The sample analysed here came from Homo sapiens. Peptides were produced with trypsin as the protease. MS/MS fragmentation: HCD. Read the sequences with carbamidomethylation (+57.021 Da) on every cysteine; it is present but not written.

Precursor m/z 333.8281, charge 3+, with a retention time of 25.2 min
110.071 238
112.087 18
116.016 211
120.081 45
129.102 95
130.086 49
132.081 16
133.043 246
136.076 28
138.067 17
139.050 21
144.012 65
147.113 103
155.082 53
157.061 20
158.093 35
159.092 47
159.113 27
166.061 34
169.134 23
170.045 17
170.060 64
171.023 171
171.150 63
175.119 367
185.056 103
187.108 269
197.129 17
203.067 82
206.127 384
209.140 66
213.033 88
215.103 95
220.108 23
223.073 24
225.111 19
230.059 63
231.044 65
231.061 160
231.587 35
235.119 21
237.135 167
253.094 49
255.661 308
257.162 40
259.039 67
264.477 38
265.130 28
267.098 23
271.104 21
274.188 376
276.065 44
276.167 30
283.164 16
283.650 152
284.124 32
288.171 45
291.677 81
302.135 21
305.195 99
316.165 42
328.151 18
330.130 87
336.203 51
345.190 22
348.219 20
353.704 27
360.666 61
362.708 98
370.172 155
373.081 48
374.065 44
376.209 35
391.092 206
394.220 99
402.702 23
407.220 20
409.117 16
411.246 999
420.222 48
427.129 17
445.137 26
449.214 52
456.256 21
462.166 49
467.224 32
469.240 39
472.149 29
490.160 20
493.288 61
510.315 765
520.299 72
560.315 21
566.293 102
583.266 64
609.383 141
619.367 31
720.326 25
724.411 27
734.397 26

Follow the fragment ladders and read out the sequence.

At charge 3+, a precursor m/z of 333.8281 gives a neutral mass of 998.462 Da.

The y-ion series, read from the C-terminus, with a start of 19.018 (water plus a proton):
y1 175.119: +156.101 = R
y2 274.188: +99.069 = V
y3 411.246: +137.058 = H
y4 510.315: +99.069 = V
y5 609.383: +99.068 = V
y6 724.411: +115.028 = D
Subtracting the last y ion from MH+: 275.06 = a gap that may be C(+57.02) + D (this step gives no order)

b series (read from the N-terminus; start 1.007, a proton):
b2 276.065: +275.058 = a gap that may be C(+57.02) + D (this step gives no order)
b3 391.092: +115.027 = D
b4 490.160: +99.068 = V

So far the sequence reads [275.058 Da]DVVHVR, with masses in place of the unread parts.

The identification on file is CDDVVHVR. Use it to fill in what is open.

275.058 Da is C[+57.0215]D, whose residues add up to 275.058.
Calculated mass 998.460 Da; observed 998.462 Da.

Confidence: firm
Annotated peaks:
110.07 immonium H
112.09 immonium R-NH3
133.04 a1
158.09 y1-NH3
175.12 y1
187.11 internal DV-CO
203.07 internal DD-CO
206.13 y3²⁺
209.14 internal VH-CO
215.10 internal DV
231.06 internal DD
237.14 internal VH
255.66 y4²⁺
257.16 y2-NH3
274.19 y2
276.07 b2
305.20 y5²⁺
328.15 prec-NH3³⁺
330.13 internal DDV
336.20 internal VVH
353.70 y6-H2O²⁺
362.71 y6²⁺
373.08 b3-H2O
391.09 b3
394.22 y3-NH3
411.25 y3
420.22 y7²⁺
462.17 a4
472.15 b4-H2O
490.16 b4
493.29 y4-NH3
510.32 y4
609.38 y5
724.41 y6